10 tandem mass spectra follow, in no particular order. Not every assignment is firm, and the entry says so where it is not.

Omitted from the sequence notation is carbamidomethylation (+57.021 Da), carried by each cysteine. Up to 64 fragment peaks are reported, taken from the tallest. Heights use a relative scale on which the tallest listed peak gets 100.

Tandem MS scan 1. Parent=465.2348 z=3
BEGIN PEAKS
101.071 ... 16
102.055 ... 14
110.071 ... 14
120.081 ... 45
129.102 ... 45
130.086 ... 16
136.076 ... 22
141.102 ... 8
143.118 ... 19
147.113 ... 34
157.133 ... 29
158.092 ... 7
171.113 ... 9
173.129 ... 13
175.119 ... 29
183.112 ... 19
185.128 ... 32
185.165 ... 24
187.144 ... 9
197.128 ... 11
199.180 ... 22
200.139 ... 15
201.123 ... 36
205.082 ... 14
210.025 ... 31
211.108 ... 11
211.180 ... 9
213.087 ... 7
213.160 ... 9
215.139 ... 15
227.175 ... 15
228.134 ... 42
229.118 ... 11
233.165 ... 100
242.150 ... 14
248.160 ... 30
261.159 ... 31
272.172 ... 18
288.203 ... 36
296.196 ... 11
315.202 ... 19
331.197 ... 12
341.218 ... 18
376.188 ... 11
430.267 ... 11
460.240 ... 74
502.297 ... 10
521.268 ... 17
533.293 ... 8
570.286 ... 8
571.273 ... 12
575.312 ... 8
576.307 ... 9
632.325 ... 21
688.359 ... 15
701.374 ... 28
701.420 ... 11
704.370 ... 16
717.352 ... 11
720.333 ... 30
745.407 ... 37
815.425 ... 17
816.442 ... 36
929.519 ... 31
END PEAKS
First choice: QNLVTSSTNQSSK (low); or KLM[+15.9949]TSEEGDVIR (very low)
Observed mass: 1392.683 Da
Assignments for the first candidate: y1 (147.113); y7++ (376.188); y11++ (576.307); y1-H2O (129.102); y1-NH3 (130.086); a1 (101.071)

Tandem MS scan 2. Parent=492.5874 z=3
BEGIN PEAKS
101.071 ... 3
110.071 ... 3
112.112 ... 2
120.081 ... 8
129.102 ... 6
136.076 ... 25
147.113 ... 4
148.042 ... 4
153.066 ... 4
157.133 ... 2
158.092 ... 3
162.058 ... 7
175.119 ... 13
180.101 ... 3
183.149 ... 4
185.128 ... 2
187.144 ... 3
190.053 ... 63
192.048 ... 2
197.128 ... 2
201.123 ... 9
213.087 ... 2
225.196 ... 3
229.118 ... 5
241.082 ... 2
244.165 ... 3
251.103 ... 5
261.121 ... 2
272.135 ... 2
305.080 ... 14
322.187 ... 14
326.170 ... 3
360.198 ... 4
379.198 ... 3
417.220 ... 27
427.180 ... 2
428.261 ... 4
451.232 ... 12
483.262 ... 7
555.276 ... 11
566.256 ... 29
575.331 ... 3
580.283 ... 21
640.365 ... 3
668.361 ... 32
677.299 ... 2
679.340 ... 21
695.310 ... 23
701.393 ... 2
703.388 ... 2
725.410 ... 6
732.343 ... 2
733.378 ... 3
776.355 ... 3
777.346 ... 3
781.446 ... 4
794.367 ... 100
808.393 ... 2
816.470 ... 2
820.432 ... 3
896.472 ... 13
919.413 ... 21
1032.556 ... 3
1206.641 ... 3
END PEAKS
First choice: KPDVDILDYGANR (high)
Intensity explained: 32%
Backbone bonds with an ion: 8 of 12
Observed mass: 1474.740 Da
Stretches of unproven order: K1-D3, V4-D5, A11-N12
Assignments: y1 (175.119); y3 (360.198); y4 (417.220); y5 (580.283); y6 (695.310); y7 (808.393); y10+++ (379.198); b5 (555.276); b6 (668.361); b7 (781.446); b8 (896.472); y1-NH3 (158.092); y2-NH3 (272.135); y6-H2O (677.299); b6-NH3++ (326.170); a6 (640.365); int. PDVD (427.180); immonium Y (136.076)

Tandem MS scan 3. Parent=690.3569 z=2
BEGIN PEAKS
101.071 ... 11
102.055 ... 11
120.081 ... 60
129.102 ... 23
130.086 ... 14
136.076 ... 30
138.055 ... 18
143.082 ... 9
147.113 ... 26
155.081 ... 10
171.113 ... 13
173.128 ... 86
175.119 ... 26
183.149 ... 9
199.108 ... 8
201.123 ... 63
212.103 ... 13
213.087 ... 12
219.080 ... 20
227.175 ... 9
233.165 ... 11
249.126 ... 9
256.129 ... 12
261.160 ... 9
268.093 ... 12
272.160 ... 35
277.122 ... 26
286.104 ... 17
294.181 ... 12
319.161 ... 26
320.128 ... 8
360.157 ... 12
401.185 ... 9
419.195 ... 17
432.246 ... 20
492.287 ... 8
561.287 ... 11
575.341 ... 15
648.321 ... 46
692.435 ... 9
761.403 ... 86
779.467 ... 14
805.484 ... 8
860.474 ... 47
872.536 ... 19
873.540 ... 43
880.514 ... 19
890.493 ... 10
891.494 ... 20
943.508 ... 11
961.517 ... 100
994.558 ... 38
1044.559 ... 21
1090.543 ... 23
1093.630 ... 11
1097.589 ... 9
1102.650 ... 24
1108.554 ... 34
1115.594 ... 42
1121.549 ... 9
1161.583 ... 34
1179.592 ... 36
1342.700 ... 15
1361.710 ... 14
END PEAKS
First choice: SLAM[+15.9949]TVLSEIGDK (high)
Intensity explained: 58%
Backbone bonds with an ion: 10 of 12
Observed mass: 1378.699 Da
Stretches of unproven order: S1-L2, G11-D12
Assignments: y1 (147.113); y3 (319.161); y4 (432.246); y5 (561.287); y6 (648.321); y7 (761.403); y8 (860.474); y9 (961.517); y10 (1108.554); y11 (1179.592); b2 (201.123); b3 (272.160); b4 (419.195); y1-H2O (129.102); y1-NH3 (130.086); y9-H2O (943.508); y10-CH4SO (1044.559); y10-H2O (1090.543); y11-CH4SO (1115.594); y11-H2O (1161.583); b4-H2O (401.185); a2 (173.128); int. IG (171.113); int. AM[+15.9949] (219.080); int. AM[+15.9949]T (320.128); immonium E (102.055)

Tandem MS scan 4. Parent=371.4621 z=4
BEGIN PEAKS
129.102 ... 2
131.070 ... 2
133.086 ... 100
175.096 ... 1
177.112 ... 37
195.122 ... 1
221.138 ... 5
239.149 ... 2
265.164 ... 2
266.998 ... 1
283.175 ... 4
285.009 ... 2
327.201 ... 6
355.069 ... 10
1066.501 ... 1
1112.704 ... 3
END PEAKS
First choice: LKPGENEIEGLKR (low)
Observed mass: 1481.819 Da
Assignments: y6+++ (239.149)

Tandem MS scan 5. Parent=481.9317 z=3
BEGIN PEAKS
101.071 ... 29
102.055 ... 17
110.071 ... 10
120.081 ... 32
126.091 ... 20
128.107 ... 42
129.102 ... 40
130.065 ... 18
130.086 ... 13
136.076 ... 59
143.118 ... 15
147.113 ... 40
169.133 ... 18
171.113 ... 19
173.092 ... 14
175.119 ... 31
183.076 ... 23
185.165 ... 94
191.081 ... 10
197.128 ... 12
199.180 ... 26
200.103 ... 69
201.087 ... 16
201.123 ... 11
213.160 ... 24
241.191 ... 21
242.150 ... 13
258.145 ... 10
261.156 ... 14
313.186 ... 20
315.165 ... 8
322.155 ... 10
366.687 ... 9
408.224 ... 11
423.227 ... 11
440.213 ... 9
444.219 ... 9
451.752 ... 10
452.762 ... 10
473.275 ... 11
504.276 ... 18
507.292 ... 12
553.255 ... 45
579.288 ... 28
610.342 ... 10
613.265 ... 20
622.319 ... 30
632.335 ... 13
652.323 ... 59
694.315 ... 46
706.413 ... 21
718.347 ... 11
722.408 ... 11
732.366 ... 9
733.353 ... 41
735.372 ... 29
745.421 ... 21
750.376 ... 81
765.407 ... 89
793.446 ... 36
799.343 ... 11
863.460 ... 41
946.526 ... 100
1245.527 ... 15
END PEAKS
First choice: AEALSVQLQATQGK (fairly high)
Intensity explained: 15%
Backbone bonds with an ion: 5 of 13
Observed mass: 1442.773 Da
Stretches of unproven order: A1-E2, A3-Q7, A10-G13
Assignments: y1 (147.113); y5 (504.276); y6 (632.335); y7 (745.421); b2 (201.087); y1-H2O (129.102); y1-NH3 (130.086); y3-NH3 (315.165); b2-H2O (183.076); a2 (173.092); immonium Q (101.071); immonium E (102.055)

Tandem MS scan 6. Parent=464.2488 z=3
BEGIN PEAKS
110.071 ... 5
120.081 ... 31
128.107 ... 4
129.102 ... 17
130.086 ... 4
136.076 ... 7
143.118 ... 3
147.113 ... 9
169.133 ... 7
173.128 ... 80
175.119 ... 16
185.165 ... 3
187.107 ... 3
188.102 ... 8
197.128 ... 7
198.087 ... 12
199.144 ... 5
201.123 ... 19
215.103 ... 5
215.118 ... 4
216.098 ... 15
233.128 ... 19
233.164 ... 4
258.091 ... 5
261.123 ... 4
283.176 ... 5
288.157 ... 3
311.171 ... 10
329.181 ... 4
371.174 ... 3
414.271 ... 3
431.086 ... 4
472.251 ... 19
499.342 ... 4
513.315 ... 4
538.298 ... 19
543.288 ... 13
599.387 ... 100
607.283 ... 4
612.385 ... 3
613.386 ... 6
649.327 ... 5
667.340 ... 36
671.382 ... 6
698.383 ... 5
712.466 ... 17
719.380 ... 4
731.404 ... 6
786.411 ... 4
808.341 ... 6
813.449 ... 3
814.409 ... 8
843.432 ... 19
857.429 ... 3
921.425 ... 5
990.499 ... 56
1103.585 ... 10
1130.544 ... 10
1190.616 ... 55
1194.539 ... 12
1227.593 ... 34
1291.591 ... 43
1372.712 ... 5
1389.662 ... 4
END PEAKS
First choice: SLSIFGDKAPAER (high)
Intensity explained: 40%
Backbone bonds with an ion: 10 of 12
Observed mass: 1389.725 Da
Stretches of unproven order: S1-L2, A11-E12
Assignments: y1 (175.119); y3++ (188.102); y4 (472.251); y5 (543.288); y6 (671.382); y7 (786.411); y8 (843.432); y9 (990.499); y10 (1103.585); y11 (1190.616); b2 (201.123); b3 (288.157); a2 (173.128); immonium F (120.081)

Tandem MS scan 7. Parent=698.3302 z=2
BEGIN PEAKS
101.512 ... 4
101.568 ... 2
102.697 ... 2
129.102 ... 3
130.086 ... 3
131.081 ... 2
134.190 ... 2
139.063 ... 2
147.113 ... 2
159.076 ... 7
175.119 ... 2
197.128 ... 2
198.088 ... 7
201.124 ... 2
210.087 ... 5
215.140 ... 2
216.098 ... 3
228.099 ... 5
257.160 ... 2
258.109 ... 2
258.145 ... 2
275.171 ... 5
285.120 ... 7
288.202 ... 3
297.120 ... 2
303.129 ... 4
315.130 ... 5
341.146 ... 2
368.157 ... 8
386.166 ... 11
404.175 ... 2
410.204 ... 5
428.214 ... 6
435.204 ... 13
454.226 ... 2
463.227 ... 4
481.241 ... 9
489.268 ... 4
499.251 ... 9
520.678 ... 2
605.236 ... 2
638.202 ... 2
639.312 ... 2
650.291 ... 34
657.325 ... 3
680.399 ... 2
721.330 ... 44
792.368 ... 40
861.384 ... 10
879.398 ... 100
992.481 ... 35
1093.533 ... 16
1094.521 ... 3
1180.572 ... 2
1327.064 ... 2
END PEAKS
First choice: ASGSTLSAASQCQK (high)
Intensity explained: 80%
Backbone bonds with an ion: 11 of 13
Observed mass: 1394.646 Da
Stretches of unproven order: A1-S2, S10-Q11
Assignments: y1 (147.113); y2 (275.171); y3 (435.204); y5 (650.291); y6 (721.330); y7 (792.368); y8 (879.398); y9 (992.481); y10 (1093.533); y11 (1180.572); b2 (159.076); b3 (216.098); b4 (303.129); b5 (404.175); y1-H2O (129.102); y1-NH3 (130.086); y2-H2O (257.160); y2-NH3 (258.145); y8-H2O (861.384); b3-H2O (198.088); b4-H2O (285.120); b5-H2O (386.166); b6-H2O (499.251); b8-H2O (657.325); a2 (131.081); int. TL-H2O (197.128); int. LS (201.124); int. TL (215.140)

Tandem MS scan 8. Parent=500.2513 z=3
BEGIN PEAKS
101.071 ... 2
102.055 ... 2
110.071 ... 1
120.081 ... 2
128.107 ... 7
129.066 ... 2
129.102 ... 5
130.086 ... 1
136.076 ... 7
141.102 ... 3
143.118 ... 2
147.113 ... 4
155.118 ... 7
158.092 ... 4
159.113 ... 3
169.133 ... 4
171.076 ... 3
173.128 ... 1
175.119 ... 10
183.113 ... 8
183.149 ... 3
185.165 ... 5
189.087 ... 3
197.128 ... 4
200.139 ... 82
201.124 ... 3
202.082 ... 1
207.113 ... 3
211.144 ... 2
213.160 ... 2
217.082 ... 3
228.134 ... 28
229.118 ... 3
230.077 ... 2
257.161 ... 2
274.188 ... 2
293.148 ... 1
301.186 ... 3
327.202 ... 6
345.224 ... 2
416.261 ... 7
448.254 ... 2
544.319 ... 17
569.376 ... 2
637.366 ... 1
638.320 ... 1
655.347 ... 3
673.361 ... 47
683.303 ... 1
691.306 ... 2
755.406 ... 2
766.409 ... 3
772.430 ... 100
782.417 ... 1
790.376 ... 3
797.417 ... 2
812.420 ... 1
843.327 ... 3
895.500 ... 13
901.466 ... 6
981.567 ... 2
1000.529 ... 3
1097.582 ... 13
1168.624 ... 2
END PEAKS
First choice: TDNAPVDLEKDGPK (high)
Intensity explained: 10%
Backbone bonds with an ion: 7 of 13
Observed mass: 1497.732 Da
Stretches of unproven order: T1-D2, D7-D11, G12-P13
Assignments: y1 (147.113); y3 (301.186); y8 (901.466); y9 (1000.529); y10 (1097.582); y11 (1168.624); b2 (217.082); y1-H2O (129.102); y1-NH3 (130.086); y6-H2O (655.347); a2 (189.087); immonium E (102.055)

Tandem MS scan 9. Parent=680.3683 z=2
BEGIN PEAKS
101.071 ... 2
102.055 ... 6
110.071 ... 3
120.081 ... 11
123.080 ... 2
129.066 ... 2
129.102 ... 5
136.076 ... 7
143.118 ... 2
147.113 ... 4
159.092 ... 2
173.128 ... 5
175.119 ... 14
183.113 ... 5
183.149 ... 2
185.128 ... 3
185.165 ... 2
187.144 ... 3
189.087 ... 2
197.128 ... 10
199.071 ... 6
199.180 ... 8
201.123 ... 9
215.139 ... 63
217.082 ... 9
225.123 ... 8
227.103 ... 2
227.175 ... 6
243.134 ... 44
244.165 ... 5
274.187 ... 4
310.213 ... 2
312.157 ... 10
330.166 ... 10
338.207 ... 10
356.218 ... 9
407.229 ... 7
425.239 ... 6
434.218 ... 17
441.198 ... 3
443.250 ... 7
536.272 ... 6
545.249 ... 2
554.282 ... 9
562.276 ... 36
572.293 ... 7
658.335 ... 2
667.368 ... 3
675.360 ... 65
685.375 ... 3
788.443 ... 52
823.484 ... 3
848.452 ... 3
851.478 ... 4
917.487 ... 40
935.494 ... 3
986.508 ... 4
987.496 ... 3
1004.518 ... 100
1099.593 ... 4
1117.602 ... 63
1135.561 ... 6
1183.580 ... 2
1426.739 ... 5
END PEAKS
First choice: EILSEILQCVR (high)
Intensity explained: 86%
Backbone bonds with an ion: 9 of 10
Observed mass: 1358.722 Da
Stretches of unproven order: E1-I2
Assignments: y1 (175.119); y2 (274.187); y3 (434.218); y4 (562.276); y5 (675.360); y6 (788.443); y7 (917.487); y8 (1004.518); y9 (1117.602); b2 (243.134); b3 (356.218); b4 (443.250); b5 (572.293); b6 (685.375); y4-NH3 (545.249); y5-NH3 (658.335); y8-H2O (986.508); y8-NH3 (987.496); y9-H2O (1099.593); b2-H2O (225.123); b3-H2O (338.207); b4-H2O (425.239); b5-H2O (554.282); b6-H2O (667.368); a1 (102.055); a2 (215.139); int. LS-CO (173.128); int. LS-H2O (183.113); int. SE-CO (189.087); int. SE-H2O (199.071); int. IL-CO (199.180); int. LS (201.123); int. SE (217.082); int. IL (227.175); int. LSE-H2O (312.157); int. LSE (330.166); immonium Q (101.071)

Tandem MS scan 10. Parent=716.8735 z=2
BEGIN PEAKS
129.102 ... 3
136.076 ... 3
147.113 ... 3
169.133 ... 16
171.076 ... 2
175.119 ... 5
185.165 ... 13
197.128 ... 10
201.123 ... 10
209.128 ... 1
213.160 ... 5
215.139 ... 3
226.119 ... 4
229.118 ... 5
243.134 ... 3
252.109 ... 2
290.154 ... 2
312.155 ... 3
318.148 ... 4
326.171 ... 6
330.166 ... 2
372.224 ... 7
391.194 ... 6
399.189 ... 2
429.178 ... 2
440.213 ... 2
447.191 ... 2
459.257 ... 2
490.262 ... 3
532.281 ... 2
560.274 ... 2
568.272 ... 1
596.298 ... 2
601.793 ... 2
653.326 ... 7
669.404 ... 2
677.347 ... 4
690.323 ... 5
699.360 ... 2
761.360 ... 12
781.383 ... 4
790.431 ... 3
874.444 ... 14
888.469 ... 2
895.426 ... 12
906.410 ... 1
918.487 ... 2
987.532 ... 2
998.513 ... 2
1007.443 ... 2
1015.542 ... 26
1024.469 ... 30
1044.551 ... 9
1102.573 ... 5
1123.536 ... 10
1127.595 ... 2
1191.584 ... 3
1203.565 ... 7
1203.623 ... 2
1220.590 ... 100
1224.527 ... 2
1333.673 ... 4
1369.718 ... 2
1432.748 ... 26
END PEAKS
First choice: VLPVENQYVSER (high)
Intensity explained: 65%
Backbone bonds with an ion: 10 of 11
Observed mass: 1431.732 Da
Stretches of unproven order: S10-E11
Assignments: y1 (175.119); y3 (391.194); y4 (490.262); y5 (653.326); y6 (781.383); y7 (895.426); y8 (1024.469); y9 (1123.536); y10 (1220.590); y11 (1333.673); b2 (213.160); y8-NH3 (1007.443); y10-NH3 (1203.565); y10-H2O++ (601.793); a2 (185.165); prec (1432.748); int. PV-CO (169.133); int. PV (197.128); int. VE-CO (201.123); int. VE (229.118); int. PVE (326.171); int. PVEN (440.213); int. PVENQ (568.272); immonium Y (136.076)

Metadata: Organism(s): Nicotiana benthamiana. Cleaved with trypsin. These are deconvoluted peaks, so an ion of higher charge, the precursor included, can appear at its 1+ m/z.